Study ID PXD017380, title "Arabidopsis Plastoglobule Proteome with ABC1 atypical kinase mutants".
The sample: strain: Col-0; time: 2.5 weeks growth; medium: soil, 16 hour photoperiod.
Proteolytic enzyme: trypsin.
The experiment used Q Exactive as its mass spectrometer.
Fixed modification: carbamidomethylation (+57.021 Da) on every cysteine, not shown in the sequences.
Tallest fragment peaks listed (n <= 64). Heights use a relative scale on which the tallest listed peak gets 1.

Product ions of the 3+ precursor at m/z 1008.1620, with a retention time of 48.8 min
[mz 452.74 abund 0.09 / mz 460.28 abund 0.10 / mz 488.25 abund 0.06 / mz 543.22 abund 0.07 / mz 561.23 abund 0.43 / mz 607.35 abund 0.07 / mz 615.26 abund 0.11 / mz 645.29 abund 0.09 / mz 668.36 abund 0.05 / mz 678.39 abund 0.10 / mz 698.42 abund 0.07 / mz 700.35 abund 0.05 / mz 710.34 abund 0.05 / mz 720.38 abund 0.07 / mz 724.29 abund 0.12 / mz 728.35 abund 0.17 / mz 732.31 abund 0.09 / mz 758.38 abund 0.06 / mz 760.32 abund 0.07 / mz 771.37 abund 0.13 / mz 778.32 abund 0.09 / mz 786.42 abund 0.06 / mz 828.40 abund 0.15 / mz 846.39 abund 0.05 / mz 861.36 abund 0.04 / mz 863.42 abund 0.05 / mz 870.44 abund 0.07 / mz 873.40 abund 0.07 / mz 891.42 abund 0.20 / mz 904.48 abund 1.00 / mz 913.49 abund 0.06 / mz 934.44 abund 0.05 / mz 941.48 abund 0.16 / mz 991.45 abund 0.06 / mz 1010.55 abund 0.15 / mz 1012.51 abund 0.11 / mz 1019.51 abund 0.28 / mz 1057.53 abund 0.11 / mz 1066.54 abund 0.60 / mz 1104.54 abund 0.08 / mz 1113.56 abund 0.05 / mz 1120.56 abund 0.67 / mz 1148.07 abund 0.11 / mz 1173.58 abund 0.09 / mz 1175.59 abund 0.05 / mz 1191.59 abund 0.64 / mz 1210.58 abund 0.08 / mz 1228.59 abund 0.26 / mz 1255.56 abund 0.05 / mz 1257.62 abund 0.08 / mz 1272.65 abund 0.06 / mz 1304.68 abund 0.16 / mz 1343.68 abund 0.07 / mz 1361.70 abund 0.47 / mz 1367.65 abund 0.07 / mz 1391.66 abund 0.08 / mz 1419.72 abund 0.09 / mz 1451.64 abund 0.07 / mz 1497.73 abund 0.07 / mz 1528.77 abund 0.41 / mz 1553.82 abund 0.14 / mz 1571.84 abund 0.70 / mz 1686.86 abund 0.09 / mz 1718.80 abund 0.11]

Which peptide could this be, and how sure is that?
GEAEDLLYPGGSFDPLGLATDPEAFAELK [99%]

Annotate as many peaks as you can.
m/z 452.74: y8^2+
m/z 460.28: y4
m/z 561.23: int PGGSFD
m/z 607.35: y5
m/z 615.26: b6
m/z 645.29: int PEAFAE
m/z 678.39: y6
m/z 710.34: b7-H2O
m/z 728.35: b7
m/z 786.42: y15^2+
m/z 863.42: a8
m/z 873.40: b8-H2O
m/z 891.42: b8
m/z 904.48: y8
m/z 1019.51: y9
m/z 1057.53: y21-H2O^2+
m/z 1066.54: y21^2+
m/z 1120.56: y10
m/z 1148.07: y22^2+
m/z 1173.58: y11-H2O
m/z 1191.59: y11
m/z 1304.68: y12
m/z 1343.68: y13-H2O
m/z 1361.70: y13
m/z 1451.64: b14
m/z 1553.82: y15-H2O
m/z 1571.84: y15
m/z 1686.86: y16
m/z 1718.80: b17